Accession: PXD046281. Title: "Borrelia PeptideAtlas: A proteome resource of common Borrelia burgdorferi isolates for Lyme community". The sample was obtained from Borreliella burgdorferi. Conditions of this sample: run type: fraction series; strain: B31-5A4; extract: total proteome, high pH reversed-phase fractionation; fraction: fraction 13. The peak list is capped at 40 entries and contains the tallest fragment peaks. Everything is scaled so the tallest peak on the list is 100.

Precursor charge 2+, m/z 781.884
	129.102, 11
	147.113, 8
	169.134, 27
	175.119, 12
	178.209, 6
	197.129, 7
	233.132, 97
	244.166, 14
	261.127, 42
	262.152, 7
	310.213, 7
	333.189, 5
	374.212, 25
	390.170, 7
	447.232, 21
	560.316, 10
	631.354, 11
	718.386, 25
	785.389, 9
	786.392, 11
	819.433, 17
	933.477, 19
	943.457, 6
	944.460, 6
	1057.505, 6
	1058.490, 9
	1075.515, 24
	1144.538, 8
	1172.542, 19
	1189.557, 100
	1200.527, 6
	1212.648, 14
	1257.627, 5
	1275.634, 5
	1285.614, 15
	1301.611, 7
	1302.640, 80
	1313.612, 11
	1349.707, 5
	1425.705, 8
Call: not identified
Neutral mass: 1561.753 Da